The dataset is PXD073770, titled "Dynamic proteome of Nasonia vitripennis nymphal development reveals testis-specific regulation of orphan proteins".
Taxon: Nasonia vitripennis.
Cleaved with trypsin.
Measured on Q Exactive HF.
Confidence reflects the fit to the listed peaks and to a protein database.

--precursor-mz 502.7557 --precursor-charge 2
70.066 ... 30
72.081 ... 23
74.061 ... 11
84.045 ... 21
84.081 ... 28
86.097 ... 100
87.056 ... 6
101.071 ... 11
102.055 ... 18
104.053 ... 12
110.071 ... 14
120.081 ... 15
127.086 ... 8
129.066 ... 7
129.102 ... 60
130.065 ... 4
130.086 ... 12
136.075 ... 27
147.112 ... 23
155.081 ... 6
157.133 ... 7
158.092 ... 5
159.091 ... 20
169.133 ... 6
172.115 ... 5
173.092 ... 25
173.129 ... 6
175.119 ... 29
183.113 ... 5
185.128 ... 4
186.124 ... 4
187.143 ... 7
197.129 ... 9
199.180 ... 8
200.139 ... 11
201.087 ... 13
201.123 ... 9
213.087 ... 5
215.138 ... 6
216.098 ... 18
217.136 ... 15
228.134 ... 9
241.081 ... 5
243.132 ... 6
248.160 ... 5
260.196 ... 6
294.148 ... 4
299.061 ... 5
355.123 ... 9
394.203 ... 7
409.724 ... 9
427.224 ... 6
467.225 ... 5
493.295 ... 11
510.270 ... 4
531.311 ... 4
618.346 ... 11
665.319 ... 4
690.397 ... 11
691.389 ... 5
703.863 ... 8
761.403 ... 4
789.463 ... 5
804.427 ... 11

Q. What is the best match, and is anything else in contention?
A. AEWSAELAK
Posterior probability: 99%

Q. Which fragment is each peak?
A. 147.112 -> y1; 531.311 -> y5; 618.346 -> y6; 804.427 -> y7; 201.087 -> b2; 129.102 -> y1-H2O; 130.086 -> y1-NH3; 200.139 -> y2-H2O; 201.123 -> y2-NH3; 394.203 -> y7-NH3^2; 173.092 -> a2; 84.045 -> imm. E-H2O; 84.081 -> imm. K-NH3; 86.097 -> imm. L/I; 102.055 -> imm. E; 159.091 -> imm. W